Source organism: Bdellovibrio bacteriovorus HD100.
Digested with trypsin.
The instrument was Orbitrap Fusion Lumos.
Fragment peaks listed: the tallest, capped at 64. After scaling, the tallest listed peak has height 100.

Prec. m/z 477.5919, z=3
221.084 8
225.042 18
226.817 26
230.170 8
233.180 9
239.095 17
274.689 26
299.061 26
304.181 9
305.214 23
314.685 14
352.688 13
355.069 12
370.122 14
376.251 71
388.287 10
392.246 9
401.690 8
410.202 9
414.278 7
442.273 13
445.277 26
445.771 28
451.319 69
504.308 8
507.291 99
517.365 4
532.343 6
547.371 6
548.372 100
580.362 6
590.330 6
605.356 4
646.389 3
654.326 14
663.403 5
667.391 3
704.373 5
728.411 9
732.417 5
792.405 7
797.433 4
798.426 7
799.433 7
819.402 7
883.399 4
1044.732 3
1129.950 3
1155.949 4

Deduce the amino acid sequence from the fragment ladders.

The neutral mass is 1429.754 Da for the 3+ precursor at m/z 477.5919.

The y series is read from the C-terminus and starts from water plus a proton (19.018):
y1 451.319: +432.301 = K(+304.21)
y2 548.372: +97.053 = P
y3 663.403: +115.031 = D
From the final y ion to the full peptide (MH+): 767.36 = a gap, not read here

Series: b; read from: N-terminus; start: a proton (1.007):
b1 376.251: +375.244 = A with the terminal +304.21
b2 507.291: +131.040 = M
b3 654.326: +147.035 = M(+15.99)
b5 883.399: +229.073 = a gap consistent with D + N
Subtract the last b ion from the whole peptide (MH+, less water): 529.35 = a gap consistent with K(+304.21) + P

Joining the ladders at b 654.326 and y 663.403: 114.04 = N

The match is the peptide [TMTpro]-AMM[Oxidation]NDPK[TMTpro]. Its calculated mass is 1429.755 Da.

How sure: high, 99%
Peak annotations:
ion	m/z
y1	451.319
y2	548.372
y2(2+)	274.689
y3	663.403
b1	376.251
b2	507.291
b3	654.326
b5	883.399
b3-CH4SO	590.330
b4-CH4SO	704.373
b5-CH4SO	819.402
whole tag	305.214